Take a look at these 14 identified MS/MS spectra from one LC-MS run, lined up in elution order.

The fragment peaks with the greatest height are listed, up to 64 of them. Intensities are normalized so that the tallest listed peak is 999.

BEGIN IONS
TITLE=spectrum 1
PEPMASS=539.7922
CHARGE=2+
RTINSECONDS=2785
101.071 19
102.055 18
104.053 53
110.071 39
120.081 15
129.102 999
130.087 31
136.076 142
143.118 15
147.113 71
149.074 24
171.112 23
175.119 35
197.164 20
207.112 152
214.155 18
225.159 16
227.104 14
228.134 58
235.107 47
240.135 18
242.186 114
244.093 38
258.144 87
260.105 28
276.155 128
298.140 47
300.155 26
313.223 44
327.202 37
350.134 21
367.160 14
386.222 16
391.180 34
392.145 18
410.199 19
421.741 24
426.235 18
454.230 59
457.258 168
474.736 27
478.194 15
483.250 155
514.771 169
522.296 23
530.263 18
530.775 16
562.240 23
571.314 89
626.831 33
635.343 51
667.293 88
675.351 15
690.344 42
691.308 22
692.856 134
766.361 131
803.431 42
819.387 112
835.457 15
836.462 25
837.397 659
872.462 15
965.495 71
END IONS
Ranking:
#1 IKAVEFDEK 99%
Formula: C49H79N11O16 | Theoretical neutral mass: 1077.5706 Da | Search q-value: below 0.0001 | Residues whose order the peaks leave open: E5-F6
Matched peaks: 102.055 -> E immonium; 120.081 -> F immonium; 129.102 -> y1-H2O+; 130.087 -> y1-NH3+; 147.113 -> y1+; 225.159 -> b2-NH3+; 242.186 -> b2+; 258.144 -> y2-H2O+; 276.155 -> y2+; 300.155 -> internal AVE; 313.223 -> b3+; 391.180 -> y3+; 392.145 -> internal EFD; 410.199 -> y7-H2O++; 474.736 -> y8-NH3++; 483.250 -> y8++; 667.293 -> y5+; 766.361 -> y6+; 803.431 -> b7+; 819.387 -> y7-H2O+; 837.397 -> y7+; 965.495 -> y8+

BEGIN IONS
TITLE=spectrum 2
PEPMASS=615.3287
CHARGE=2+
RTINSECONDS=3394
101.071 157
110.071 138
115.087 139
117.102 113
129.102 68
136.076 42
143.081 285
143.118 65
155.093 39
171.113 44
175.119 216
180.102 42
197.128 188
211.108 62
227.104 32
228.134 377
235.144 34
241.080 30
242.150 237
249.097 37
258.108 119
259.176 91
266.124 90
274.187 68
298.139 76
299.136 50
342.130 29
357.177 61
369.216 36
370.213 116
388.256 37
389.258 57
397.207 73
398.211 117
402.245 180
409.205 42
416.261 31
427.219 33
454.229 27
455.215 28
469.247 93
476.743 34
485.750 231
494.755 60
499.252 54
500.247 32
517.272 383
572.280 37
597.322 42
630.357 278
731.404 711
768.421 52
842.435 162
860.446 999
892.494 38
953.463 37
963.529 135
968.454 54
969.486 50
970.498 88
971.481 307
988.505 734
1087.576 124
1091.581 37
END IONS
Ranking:
#1 AAVQETIDQVR 99%
Formula: C51H88N16O19 | Theoretical neutral mass: 1228.6412 Da | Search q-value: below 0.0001 | Residues whose order the peaks leave open: none
Matched peaks: 101.071 -> Q immonium; 115.087 -> a2+; 143.081 -> b2+; 143.118 -> internal AV-CO; 171.113 -> internal AV; 175.119 -> y1+; 228.134 -> internal VQ; 242.150 -> b3+; 258.108 -> internal QE; 274.187 -> y2+; 357.177 -> internal VQE; 402.245 -> y3+; 485.750 -> y8-H2O++; 494.755 -> y8++; 499.252 -> b5+; 500.247 -> y4-NH3+; 517.272 -> y4+; 630.357 -> y5+; 731.404 -> y6+; 842.435 -> y7-H2O+; 860.446 -> y7+; 970.498 -> y8-H2O+; 971.481 -> y8-NH3+; 988.505 -> y8+; 1087.576 -> y9+
Looks chimeric with: HQAFLTDAVAR/2 at m/z 614.82, with 266.124 -> b2+; 416.261 -> y4+; 892.494 -> y8+; 963.529 -> y9+; 1091.581 -> y10+

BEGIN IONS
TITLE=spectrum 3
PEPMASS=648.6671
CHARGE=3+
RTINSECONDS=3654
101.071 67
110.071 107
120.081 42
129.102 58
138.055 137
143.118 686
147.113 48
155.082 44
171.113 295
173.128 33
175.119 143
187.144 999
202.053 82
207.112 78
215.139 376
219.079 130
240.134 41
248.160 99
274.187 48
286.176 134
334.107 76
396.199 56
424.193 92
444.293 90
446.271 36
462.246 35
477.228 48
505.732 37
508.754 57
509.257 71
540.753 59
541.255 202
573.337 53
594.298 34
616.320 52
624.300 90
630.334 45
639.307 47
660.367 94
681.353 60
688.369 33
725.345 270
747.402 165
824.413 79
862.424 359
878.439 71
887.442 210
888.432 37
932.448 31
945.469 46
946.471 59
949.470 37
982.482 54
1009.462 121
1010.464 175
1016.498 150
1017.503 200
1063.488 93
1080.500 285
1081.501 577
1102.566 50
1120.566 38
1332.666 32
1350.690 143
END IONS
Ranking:
#1 AVTGQHPLSAGTVTFNDTK 99%
Formula: C84H134N24O29 | Theoretical neutral mass: 1942.9749 Da | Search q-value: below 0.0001 | Residues whose order the peaks leave open: A1-V2, T3-H6, P7-A10, G11-T12, N16-D17
Matched peaks: 101.071 -> Q immonium; 110.071 -> H immonium; 120.081 -> F immonium; 129.102 -> y1-H2O+; 143.118 -> a2+; 147.113 -> y1+; 171.113 -> b2+; 248.160 -> y2+; 424.193 -> internal TGQH; 477.228 -> y4+; 594.298 -> b6+; 624.300 -> y5+; 725.345 -> y6+; 824.413 -> y7+; 878.439 -> y17-H2O++; 887.442 -> y17++; 945.469 -> b10-NH3+; 982.482 -> y9+; 1102.566 -> b12-H2O+; 1120.566 -> b12+; 1332.666 -> y13-H2O+; 1350.690 -> y13+

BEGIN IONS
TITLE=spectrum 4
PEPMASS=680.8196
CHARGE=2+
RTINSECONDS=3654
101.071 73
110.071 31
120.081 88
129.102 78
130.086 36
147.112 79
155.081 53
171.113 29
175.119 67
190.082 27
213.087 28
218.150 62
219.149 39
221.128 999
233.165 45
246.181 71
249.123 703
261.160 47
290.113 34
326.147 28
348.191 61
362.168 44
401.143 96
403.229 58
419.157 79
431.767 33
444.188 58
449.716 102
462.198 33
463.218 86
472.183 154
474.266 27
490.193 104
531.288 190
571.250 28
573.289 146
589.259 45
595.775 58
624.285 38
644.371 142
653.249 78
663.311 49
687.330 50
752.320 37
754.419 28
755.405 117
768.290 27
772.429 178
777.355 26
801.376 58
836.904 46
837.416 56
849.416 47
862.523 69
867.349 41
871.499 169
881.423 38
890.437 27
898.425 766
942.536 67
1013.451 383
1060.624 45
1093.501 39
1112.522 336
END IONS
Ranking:
#1 TFVDPNNPDDVK 99%
Formula: C59H89N15O22 | Theoretical neutral mass: 1359.6307 Da | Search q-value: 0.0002 | Protein: Conserved hypothetical exported protein (pRL70182, Q1M9L4) | Residues whose order the peaks leave open: T1-F2, P8-D10
Matched peaks: 120.081 -> F immonium; 129.102 -> y1-H2O+; 130.086 -> y1-NH3+; 147.112 -> y1+; 213.087 -> internal DP; 221.128 -> a2+; 246.181 -> y2+; 249.123 -> b2+; 326.147 -> internal PNN; 348.191 -> b3+; 362.168 -> internal FVD; 449.716 -> y8++; 463.218 -> b4+; 573.289 -> y5+; 653.249 -> internal PNNPDD; 687.330 -> y6+; 801.376 -> y7+; 898.425 -> y8+; 1013.451 -> y9+; 1112.522 -> y10+

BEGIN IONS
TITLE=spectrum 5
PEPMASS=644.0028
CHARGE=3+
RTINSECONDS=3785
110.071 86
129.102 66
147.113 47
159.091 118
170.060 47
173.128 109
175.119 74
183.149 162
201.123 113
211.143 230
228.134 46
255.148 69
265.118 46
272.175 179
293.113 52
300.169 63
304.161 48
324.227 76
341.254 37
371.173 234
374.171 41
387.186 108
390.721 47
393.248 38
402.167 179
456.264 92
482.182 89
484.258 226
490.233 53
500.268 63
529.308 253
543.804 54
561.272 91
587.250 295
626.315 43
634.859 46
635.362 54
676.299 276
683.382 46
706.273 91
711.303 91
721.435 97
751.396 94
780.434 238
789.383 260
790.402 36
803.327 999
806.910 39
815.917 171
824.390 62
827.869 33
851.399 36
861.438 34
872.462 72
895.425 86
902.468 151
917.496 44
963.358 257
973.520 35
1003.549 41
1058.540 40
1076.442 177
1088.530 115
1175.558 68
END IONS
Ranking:
#1 WLETQQVQHPPPAVSGR 90%
Formula: C86H132N26O25 | Theoretical neutral mass: 1928.9857 Da | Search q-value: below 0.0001 | Residues whose order the peaks leave open: T4-Q8, P11-G16
Matched peaks: 110.071 -> H immonium; 159.091 -> W immonium; 175.119 -> y1+; 272.175 -> a2+; 300.169 -> b2+; 390.721 -> y8++; 683.382 -> y7+; 751.396 -> y14++; 780.434 -> y8+; 806.910 -> y15-H2O++; 815.917 -> y15++; 872.462 -> y16++; 917.496 -> y9+
Looks chimeric with: LSGELLDASNNR/2 at m/z 644.83, with 201.123 -> b2+; 387.186 -> b4+; 490.233 -> y4+; 500.268 -> b5+; 561.272 -> y5+; 676.299 -> y6+; 789.383 -> y7+; 902.468 -> y8+; 1088.530 -> y10+; 1175.558 -> y11+

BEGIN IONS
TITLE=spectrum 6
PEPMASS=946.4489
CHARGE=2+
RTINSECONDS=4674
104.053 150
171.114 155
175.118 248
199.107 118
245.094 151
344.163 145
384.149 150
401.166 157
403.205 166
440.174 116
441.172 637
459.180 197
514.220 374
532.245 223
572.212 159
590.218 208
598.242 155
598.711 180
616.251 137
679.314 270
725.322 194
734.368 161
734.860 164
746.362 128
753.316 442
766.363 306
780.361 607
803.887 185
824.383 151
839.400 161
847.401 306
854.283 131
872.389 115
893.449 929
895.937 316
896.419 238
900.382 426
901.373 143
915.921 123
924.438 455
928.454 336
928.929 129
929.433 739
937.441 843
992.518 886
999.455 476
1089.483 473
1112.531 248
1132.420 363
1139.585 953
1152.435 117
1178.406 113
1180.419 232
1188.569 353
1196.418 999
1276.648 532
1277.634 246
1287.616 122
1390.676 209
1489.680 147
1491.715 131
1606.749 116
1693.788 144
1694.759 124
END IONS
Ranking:
#1 TPSDTNHFVLTFENNR 99%
Formula: C82H122N24O28 | Theoretical neutral mass: 1890.8860 Da | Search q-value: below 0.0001 | Residues whose order the peaks leave open: none
Matched peaks: 171.114 -> a2+; 175.118 -> y1+; 199.107 -> b2+; 401.166 -> b4+; 403.205 -> y3+; 532.245 -> y4+; 598.242 -> b6-H2O+; 616.251 -> b6+; 679.314 -> y5+; 725.322 -> a7+; 746.362 -> y12++; 753.316 -> b7+; 780.361 -> y6+; 803.887 -> y13++; 847.401 -> y14++; 872.389 -> a8+; 893.449 -> y7+; 895.937 -> y15++; 900.382 -> b8+; 937.441 -> prec-H2O++; 992.518 -> y8+; 999.455 -> b9+; 1112.531 -> b10+; 1139.585 -> y9+; 1276.648 -> y10+; 1390.676 -> y11+; 1489.680 -> b13+; 1491.715 -> y12+; 1606.749 -> y13+; 1693.788 -> y14+

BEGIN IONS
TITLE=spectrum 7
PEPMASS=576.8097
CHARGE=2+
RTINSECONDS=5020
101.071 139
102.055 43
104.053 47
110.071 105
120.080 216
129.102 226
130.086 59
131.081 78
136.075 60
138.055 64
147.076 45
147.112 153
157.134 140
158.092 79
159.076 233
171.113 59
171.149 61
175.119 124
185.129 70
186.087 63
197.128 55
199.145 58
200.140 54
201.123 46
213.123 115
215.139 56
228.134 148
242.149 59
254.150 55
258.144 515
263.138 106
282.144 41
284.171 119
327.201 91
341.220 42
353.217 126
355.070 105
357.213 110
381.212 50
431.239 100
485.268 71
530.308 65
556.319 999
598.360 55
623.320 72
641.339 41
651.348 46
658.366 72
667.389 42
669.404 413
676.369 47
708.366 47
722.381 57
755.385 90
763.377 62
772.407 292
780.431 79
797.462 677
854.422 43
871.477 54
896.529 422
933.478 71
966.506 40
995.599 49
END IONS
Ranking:
#1 (-17.03)-QGLVNQVFHK 99%
Formula: C53H81N15O14 | Theoretical neutral mass: 1151.6087 Da | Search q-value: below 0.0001 | Residues whose order the peaks leave open: Q1-L3
Matched peaks: 101.071 -> Q immonium; 110.071 -> H immonium; 120.080 -> F immonium; 129.102 -> y1-H2O+; 130.086 -> y1-NH3+; 147.112 -> y1+; 254.150 -> a3+; 282.144 -> b3+; 284.171 -> y2+; 327.201 -> internal LVN; 353.217 -> a4+; 381.212 -> b4+; 431.239 -> y3+; 530.308 -> y4+; 641.339 -> y5-NH3+; 658.366 -> y5+; 722.381 -> b7+; 755.385 -> y6-NH3+; 772.407 -> y6+; 871.477 -> y7+
Looks chimeric with: SAVVQLPGLNR/2 at m/z 577.34, with 159.076 -> b2+; 175.119 -> y1+; 258.144 -> b3+; 357.213 -> b4+; 485.268 -> b5+; 556.319 -> y5+; 669.404 -> y6+; 797.462 -> y7+; 896.529 -> y8+; 995.599 -> y9+

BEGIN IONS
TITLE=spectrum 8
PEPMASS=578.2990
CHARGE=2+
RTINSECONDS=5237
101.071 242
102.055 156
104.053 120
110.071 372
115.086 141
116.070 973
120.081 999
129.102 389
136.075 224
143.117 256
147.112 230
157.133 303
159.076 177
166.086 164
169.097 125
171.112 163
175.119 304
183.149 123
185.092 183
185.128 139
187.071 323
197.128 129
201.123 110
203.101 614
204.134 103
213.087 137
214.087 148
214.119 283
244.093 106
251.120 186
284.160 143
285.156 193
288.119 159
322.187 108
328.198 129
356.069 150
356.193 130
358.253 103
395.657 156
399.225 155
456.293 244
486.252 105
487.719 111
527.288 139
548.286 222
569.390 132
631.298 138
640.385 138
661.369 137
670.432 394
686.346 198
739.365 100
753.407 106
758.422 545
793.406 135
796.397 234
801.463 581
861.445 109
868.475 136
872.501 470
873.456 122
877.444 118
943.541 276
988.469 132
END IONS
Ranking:
#1 GETPALTSPVSP 99%
Formula: C50H82N12O19 | Theoretical neutral mass: 1154.5819 Da | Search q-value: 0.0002 | Residues whose order the peaks leave open: G1-E2, P4-T7, P9-V10
Matched peaks: 102.055 -> E immonium; 116.070 -> y1+; 159.076 -> a2+; 185.092 -> y2-H2O+; 187.071 -> b2+; 203.101 -> y2+; 284.160 -> y3-H2O+; 288.119 -> b3+; 399.225 -> y4+; 486.252 -> y5+; 739.365 -> b8-H2O+; 753.407 -> y8-H2O+; 868.475 -> y9+
Looks chimeric with: GGVAAMTLPIAR/2 at m/z 578.83, with 175.119 -> y1+; 214.119 -> b3+; 285.156 -> b4+; 356.193 -> b5+; 456.293 -> y4+; 801.463 -> y7+; 872.501 -> y8+; 943.541 -> y9+

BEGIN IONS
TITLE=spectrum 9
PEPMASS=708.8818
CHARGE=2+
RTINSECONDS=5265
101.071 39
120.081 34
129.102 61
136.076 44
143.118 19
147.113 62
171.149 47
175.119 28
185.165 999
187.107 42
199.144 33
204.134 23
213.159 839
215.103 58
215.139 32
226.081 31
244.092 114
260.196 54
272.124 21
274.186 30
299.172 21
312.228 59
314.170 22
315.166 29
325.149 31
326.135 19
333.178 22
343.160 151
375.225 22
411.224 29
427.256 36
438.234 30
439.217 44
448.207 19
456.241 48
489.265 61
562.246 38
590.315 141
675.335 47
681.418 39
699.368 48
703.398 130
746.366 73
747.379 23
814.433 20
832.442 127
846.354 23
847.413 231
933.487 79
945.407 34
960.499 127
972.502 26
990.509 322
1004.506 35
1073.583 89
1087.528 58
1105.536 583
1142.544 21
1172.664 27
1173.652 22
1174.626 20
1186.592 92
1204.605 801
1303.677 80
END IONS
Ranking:
#1 IVVDGTELTNDLK 99%
Formula: C61H105N15O23 | Theoretical neutral mass: 1415.7508 Da | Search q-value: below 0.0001 | Residues whose order the peaks leave open: none
Matched peaks: 129.102 -> y1-H2O+; 147.113 -> y1+; 171.149 -> internal VV-CO; 185.165 -> a2+; 187.107 -> internal VD-CO; 199.144 -> internal VV; 213.159 -> b2+; 215.103 -> internal VD; 215.139 -> internal LT; 260.196 -> y2+; 272.124 -> internal VDG; 312.228 -> b3+; 314.170 -> internal VVD; 343.160 -> internal NDL; 375.225 -> y3+; 427.256 -> b4+; 489.265 -> y4+; 590.315 -> y5+; 703.398 -> y6+; 814.433 -> y7-H2O+; 832.442 -> y7+; 933.487 -> y8+; 972.502 -> y9-H2O+; 990.509 -> y9+; 1087.528 -> y10-H2O+; 1105.536 -> y10+; 1186.592 -> y11-H2O+; 1204.605 -> y11+; 1303.677 -> y12+

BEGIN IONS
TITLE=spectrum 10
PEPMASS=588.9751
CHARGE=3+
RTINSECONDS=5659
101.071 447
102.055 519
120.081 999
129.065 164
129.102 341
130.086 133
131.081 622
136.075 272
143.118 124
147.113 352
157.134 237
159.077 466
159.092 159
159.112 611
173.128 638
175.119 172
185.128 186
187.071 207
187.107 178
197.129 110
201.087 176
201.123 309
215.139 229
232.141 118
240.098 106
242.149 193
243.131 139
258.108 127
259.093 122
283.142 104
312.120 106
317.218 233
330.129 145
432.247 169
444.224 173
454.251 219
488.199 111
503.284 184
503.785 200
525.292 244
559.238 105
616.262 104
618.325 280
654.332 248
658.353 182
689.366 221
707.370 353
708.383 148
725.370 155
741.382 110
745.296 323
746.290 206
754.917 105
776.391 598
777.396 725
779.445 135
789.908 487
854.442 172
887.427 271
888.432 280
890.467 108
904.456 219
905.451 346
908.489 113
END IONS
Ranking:
#1 SVPPANVVEFAEAAAHR 90%
Formula: C78H121N23O24 | Theoretical neutral mass: 1763.8955 Da | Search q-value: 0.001 | Residues whose order the peaks leave open: S1-V2, P4-F10, A14-H16
Matched peaks: 102.055 -> E immonium; 120.081 -> F immonium; 159.112 -> a2+; 175.119 -> y1+; 187.107 -> b2+; 283.142 -> internal PAN; 454.251 -> y4+; 525.292 -> y5+; 654.332 -> y6+; 707.370 -> y7-H2O+; 725.370 -> y7+; 741.382 -> y14++; 789.908 -> y15++; 854.442 -> y8-H2O+
Looks chimeric with: SAEEAAGEIQSAWDGIK/3 at m/z 587.95, with 147.113 -> y1+; 159.077 -> b2+; 317.218 -> y3+; 432.247 -> y4+; 488.199 -> b5+; 559.238 -> b6+; 616.262 -> b7+; 618.325 -> y5+; 689.366 -> y6+; 745.296 -> b8+; 776.391 -> y7+; 904.456 -> y8+

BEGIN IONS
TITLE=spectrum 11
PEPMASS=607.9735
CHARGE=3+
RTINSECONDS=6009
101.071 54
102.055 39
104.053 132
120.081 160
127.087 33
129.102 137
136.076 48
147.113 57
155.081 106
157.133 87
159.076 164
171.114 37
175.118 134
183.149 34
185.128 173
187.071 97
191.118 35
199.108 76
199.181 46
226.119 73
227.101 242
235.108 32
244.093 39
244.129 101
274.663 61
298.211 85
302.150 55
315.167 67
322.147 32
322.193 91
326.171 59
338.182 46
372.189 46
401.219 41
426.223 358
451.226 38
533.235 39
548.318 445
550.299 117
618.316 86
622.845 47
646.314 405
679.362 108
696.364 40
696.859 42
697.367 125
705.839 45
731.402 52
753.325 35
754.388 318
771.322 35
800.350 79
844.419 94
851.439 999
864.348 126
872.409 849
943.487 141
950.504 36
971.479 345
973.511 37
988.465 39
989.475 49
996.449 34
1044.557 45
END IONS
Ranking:
#1 SRDSSLPEVPGFVEFR 99%
Formula: C81H124N22O26 | Theoretical neutral mass: 1820.9057 Da | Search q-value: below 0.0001 | Protein: ABM domain-containing protein (RL3691, Q1MCZ9) | Residues whose order the peaks leave open: S1-S5, E14-F15
Matched peaks: 102.055 -> E immonium; 120.081 -> F immonium; 127.087 -> internal PG-CO; 155.081 -> internal PG; 175.118 -> y1+; 199.108 -> internal PE-CO; 226.119 -> y3++; 227.101 -> internal PE; 302.150 -> internal PGF; 326.171 -> internal PEV; 372.189 -> b7++; 401.219 -> internal VPGF; 426.223 -> y7++; 451.226 -> y3+; 533.235 -> b5+; 550.299 -> y4+; 618.316 -> a6+; 646.314 -> b6+; 679.362 -> y5-H2O+; 697.367 -> y5+; 754.388 -> y6+; 844.419 -> a8+; 851.439 -> y7+; 872.409 -> b8+; 943.487 -> a9+; 950.504 -> y8+; 971.479 -> b9+

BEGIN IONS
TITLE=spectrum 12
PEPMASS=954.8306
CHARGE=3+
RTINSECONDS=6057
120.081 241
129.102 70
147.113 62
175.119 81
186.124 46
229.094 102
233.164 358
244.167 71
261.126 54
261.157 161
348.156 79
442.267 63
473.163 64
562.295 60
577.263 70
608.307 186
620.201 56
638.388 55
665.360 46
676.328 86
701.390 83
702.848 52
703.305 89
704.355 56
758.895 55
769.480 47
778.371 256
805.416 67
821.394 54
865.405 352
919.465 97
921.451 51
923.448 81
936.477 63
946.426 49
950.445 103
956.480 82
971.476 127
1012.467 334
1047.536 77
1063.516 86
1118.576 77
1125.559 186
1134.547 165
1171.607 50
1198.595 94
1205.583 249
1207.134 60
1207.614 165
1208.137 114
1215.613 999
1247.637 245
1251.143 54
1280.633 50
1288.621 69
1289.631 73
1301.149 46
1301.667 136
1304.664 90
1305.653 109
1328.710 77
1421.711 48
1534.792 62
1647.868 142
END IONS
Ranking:
#1 GKVESISPASGSSFSLLPAQNTTGNWVK 90%
Formula: C126H200N34O42 | Theoretical neutral mass: 2861.4559 Da | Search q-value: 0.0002 | Residues whose order the peaks leave open: G1-K2, E4-S7, P8-S15, T22-V27
Matched peaks: 120.081 -> F immonium; 129.102 -> y1-H2O+; 147.113 -> y1+; 186.124 -> b2+; 608.307 -> y11++; 701.390 -> b7+; 702.848 -> b15-NH3++; 758.895 -> b16-H2O++; 805.416 -> y7+; 919.465 -> y8+; 1047.536 -> y9+; 1118.576 -> y10+; 1198.595 -> y11-NH3+; 1207.614 -> b25-NH3++; 1215.613 -> y11+; 1280.633 -> y25-H2O++; 1289.631 -> y25++; 1328.710 -> y12+; 1421.711 -> b15+; 1534.792 -> b16+; 1647.868 -> b17+
Looks chimeric with: NNEDM(+15.99)YLFSPYDVER/2 at m/z 954.41, with 175.119 -> y1+; 229.094 -> b2+; 473.163 -> b4+; 620.201 -> b5+; 865.405 -> y7+; 1125.559 -> y9+; 1288.621 -> y10+

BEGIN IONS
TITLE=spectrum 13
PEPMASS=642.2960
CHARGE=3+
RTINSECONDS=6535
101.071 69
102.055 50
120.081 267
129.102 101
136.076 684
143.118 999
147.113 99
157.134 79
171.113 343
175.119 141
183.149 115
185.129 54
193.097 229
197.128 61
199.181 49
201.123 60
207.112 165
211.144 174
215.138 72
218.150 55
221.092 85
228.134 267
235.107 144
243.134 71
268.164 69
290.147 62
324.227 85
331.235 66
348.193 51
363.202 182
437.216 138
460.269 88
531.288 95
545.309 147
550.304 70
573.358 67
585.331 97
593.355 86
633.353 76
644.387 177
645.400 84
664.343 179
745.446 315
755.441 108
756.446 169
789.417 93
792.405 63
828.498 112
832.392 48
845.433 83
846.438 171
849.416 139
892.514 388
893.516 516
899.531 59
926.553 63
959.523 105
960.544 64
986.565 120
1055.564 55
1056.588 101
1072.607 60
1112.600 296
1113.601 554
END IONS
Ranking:
#1 AYLESYADYGQNLFDR 99%
Formula: C87H121N21O29 | Theoretical neutral mass: 1923.8639 Da | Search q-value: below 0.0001 | Residues whose order the peaks leave open: A1-Y2, E4-Y9
Matched peaks: 101.071 -> Q immonium; 102.055 -> E immonium; 120.081 -> F immonium; 136.076 -> Y immonium; 175.119 -> y1+; 207.112 -> a2+; 235.107 -> b2+; 290.147 -> y2+; 348.193 -> b3+; 437.216 -> y3+; 550.304 -> y4+; 664.343 -> y5+; 792.405 -> y6+; 832.392 -> y7-NH3+; 849.416 -> y7+
Looks chimeric with: GIGYFTALELAK/2 at m/z 641.85, with 147.113 -> y1+; 171.113 -> b2+; 218.150 -> y2+; 228.134 -> b3+; 331.235 -> y3+; 745.446 -> y7+; 892.514 -> y8+; 1112.600 -> y10+

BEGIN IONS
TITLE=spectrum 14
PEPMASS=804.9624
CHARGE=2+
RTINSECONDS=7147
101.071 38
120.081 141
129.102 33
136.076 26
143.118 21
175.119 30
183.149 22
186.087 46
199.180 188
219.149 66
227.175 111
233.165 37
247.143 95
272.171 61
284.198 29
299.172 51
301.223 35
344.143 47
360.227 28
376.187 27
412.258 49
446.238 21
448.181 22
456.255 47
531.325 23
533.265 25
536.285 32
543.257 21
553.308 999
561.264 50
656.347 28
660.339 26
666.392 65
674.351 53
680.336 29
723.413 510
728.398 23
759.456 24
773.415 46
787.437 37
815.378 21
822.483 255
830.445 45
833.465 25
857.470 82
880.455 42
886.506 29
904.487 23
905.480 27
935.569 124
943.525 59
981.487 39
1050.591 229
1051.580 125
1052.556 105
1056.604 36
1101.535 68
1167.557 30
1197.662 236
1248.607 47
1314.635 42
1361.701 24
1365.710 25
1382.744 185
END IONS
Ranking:
#1 LLGQFDLVGLPPSPR 99%
Formula: C75H121N19O20 | Theoretical neutral mass: 1607.9035 Da | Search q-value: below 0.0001 | Residues whose order the peaks leave open: P12-S13
Matched peaks: 101.071 -> Q immonium; 120.081 -> F immonium; 175.119 -> y1+; 186.087 -> internal GQ; 199.180 -> a2+; 227.175 -> b2+; 272.171 -> y2+; 284.198 -> b3+; 299.172 -> internal LGQ; 376.187 -> internal FDL; 412.258 -> b4+; 446.238 -> internal LGQF; 448.181 -> internal GQFD; 456.255 -> y4+; 536.285 -> y5-NH3+; 553.308 -> y5+; 656.347 -> b6-H2O+; 666.392 -> y6+; 674.351 -> b6+; 723.413 -> y7+; 787.437 -> b7+; 822.483 -> y8+; 886.506 -> b8+; 935.569 -> y9+; 943.525 -> b9+; 1050.591 -> y10+; 1056.604 -> b10+; 1197.662 -> y11+; 1365.710 -> y13-NH3+; 1382.744 -> y13+
Looks chimeric with: LPNEDAQSFVFDATSLFDRDK/3 at m/z 805.72, with 533.265 -> y4+; 680.336 -> y5+; 880.455 -> y7+; 1167.557 -> y10+; 1314.635 -> y11+

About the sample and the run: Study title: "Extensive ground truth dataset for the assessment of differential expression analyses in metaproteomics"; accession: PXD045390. Digestion was done with trypsin. MS instrument: Orbitrap Exploris 480 | fragmentation: HCD.